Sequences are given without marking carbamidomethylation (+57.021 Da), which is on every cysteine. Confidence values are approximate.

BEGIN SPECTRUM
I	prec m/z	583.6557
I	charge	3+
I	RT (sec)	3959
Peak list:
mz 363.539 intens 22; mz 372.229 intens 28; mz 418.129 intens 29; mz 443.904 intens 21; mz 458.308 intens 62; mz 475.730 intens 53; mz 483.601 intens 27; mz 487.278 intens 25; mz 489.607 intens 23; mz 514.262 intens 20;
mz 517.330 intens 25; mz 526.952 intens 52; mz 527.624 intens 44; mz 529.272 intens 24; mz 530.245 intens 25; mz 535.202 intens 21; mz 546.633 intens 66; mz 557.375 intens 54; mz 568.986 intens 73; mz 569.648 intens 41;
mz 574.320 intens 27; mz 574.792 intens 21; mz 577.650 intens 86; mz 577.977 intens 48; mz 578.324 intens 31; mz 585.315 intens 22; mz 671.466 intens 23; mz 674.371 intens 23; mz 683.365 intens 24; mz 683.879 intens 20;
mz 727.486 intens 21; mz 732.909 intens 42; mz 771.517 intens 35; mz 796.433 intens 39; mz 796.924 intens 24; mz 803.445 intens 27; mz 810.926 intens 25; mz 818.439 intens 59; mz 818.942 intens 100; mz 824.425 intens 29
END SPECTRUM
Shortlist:
- IGNVEISQVTIVGIIR plus a calcium ion in place of two protons (+37.947 Da), site not determined (tentative, 40%)
Measured neutral mass: 1747.945 Da
Fragment matches:
- 458.308: y4
- 557.375: y5
- 771.517: y7
- 683.365: y12^2
- 732.909: y13^2
- 526.952: y14^3
- 818.439: y15^2
- 674.371: y12-H2O^2
- 577.650: p-H2O^3
- 577.977: p-NH3^3
- 818.942: y15^2 13C

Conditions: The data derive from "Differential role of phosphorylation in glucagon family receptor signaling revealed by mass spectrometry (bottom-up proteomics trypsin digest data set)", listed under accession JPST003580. Species of origin: Homo sapiens. Proteolytic enzyme: trypsin.